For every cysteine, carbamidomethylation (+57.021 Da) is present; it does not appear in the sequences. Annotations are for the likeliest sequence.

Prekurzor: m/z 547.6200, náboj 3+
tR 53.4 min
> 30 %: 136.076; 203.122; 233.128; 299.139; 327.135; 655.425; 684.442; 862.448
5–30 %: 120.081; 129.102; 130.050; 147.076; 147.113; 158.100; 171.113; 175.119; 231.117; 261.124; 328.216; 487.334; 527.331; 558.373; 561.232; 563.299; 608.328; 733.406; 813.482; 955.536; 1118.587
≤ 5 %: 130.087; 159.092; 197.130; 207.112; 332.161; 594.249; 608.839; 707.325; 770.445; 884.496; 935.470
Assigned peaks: {"147.113": "y1 +K", "487.334": "y4 +AIR", "558.373": "y5 +A", "655.425": "y6 +P", "328.216": "y6 2+", "770.445": "y7 +D", "884.496": "y8 +N", "955.536": "y9 +A", "1118.587": "y10 +Y", "608.328": "y11 2+ +P", "327.135": "b2 +YY", "129.102": "y1-H2O", "130.087": "y1-NH3", "299.139": "a2", "197.130": "internal-VP", "233.128": "internal-PY-CO", "261.124": "internal-PY", "332.161": "internal-PYA", "561.232": "internal-PYAND", "136.076": "imm Y"}
Shortlist:
1. YYVPYANDPAAIRK (confident, 99%)
Precursor mass error: +1.4 ppm
Intensity explained: 60%
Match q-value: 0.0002
Observed mass: 1639.838 Da
Order not shown by the fragments: A11-R13

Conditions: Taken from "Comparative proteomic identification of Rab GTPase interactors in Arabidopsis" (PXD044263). The sample derives from Arabidopsis thaliana. Sample conditions: strain: Col-0; material: roots; treatment: naphthyl acetic acid; dose: 5 µM; time: 3 days after treatment (17 days growth); medium: 0.3x Murashige and Skoog, 1% sucrose, liquid; extract: anti-GFP co-immunoprecipitation of crosslinked microsomes. enzyme=trypsin. The experiment used Q Exactive as its mass spectrometer.